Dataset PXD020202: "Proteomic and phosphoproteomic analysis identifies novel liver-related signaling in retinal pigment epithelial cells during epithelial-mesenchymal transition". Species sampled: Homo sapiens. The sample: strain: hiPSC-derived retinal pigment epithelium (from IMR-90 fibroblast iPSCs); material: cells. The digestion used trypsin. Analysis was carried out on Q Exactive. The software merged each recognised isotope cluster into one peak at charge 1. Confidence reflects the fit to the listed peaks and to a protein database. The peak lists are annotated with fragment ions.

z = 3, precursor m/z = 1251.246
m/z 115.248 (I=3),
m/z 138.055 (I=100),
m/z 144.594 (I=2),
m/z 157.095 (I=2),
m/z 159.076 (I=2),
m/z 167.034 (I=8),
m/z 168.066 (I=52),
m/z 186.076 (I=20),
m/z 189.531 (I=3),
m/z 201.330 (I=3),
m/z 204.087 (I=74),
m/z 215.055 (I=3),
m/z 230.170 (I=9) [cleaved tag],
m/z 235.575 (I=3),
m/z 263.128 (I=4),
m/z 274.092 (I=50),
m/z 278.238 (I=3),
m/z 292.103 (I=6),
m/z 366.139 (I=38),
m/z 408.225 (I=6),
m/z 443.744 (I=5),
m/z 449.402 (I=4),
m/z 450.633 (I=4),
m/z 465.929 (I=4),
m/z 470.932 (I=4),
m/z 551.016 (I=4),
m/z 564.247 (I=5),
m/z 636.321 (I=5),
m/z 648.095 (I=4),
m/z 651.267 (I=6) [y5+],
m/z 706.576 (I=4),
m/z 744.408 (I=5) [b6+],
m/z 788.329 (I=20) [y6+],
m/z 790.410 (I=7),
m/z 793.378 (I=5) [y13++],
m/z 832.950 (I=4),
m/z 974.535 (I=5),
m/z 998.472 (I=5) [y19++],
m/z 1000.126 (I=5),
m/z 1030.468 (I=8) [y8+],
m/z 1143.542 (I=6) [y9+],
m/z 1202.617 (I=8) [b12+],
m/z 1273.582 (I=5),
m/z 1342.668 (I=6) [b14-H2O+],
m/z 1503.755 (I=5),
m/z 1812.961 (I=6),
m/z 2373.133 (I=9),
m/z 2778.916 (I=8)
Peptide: [TMT6plex]-STAPSAAASASASAAASS[Phospho]PAGGGAEALELLEHC[Carbamidomethyl]GVC[Carbamidomethyl]R (less likely, 20%); else [TMT6plex]-STAPSAAASASAS[Phospho]AAASSPAGGGAEALELLEHC[Carbamidomethyl]GVC[Carbamidomethyl]R (less likely, 20%); else [TMT6plex]-STAPSAAAS[Phospho]ASASAAASSPAGGGAEALELLEHC[Carbamidomethyl]GVC[Carbamidomethyl]R (less likely, 5%); else [TMT6plex]-STAPSAAASASASAAAS[Phospho]SPAGGGAEALELLEHC[Carbamidomethyl]GVC[Carbamidomethyl]R (less likely, 5%)
The doubt is over which residue is modified.
Precursor neutral mass: 3750.716 Da